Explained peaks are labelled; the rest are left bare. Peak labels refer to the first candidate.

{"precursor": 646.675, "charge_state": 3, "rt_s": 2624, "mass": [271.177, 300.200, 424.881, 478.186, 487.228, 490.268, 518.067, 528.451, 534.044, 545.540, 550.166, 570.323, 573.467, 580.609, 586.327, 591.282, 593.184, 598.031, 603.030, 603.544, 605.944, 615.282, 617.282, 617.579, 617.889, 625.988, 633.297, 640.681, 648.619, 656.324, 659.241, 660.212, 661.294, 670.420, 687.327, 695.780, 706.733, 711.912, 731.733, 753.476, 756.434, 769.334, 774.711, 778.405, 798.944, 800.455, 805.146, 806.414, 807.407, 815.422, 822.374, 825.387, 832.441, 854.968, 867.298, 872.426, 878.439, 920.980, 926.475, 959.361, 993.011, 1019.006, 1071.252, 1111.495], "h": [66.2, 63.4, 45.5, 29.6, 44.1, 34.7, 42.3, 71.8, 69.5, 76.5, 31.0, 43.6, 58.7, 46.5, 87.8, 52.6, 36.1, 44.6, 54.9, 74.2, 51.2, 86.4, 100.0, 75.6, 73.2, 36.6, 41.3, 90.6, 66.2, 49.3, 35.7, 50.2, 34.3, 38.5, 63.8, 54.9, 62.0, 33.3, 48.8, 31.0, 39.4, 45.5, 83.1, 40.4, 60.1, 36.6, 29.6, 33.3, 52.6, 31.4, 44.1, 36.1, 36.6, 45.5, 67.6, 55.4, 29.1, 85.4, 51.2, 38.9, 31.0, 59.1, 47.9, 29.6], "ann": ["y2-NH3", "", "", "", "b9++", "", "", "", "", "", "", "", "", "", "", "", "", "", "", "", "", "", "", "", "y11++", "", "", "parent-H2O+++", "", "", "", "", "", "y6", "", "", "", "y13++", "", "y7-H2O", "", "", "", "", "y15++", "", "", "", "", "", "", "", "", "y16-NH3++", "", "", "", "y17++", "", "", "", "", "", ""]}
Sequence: PDESSSTLRPPTTLPALR, 0.50
Observed mass: 1937.003 Da

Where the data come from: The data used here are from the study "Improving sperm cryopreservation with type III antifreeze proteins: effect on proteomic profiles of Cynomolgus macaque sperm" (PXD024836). Experimental condition: organism: Macaca fascicularis; material: sperm. Proteolysis: trypsin. Note that the instrument was timsTOF Pro.